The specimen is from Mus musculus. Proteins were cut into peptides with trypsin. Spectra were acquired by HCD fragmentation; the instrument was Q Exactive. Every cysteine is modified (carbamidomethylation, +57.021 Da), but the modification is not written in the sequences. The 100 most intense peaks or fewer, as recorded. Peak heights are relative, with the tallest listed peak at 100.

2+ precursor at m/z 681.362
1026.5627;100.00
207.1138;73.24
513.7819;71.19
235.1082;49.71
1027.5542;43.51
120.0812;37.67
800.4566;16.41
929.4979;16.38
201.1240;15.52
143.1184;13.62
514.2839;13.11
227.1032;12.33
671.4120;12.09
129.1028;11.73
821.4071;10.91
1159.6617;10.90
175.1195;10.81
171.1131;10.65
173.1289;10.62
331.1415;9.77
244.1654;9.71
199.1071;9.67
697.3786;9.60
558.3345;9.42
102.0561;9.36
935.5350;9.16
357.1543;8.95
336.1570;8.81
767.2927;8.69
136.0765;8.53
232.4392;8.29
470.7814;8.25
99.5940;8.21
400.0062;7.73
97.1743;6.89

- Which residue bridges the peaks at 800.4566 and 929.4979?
  The interval measures 129.0413 and matches glutamate (E), residue mass 129.0426.

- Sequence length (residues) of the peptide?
  It contains 12 residues.

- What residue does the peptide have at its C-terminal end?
  R = arginine.

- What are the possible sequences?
  SFTPEELAQALR [99%]

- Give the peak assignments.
  175.1195 is y1, 558.3345 is y5, 671.4120 is y6, 800.4566 is y7, 929.4979 is y8, 1026.5627 is y9, 513.7819 is y9++, 235.1082 is b2, 336.1570 is b3, 207.1138 is a2, 171.1131 is internal TP-CO, 199.1071 is internal TP, 227.1032 is internal PE, 102.0561 is immonium E, 120.0812 is immonium F, 514.2839 is y9++ iso1

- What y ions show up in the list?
  y1, y5, y6, y7, y8 and y9.

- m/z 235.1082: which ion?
  The ion b2 gives the peak at m/z 235.1082; it corresponds to the first 2 residues (SF), charge 1+.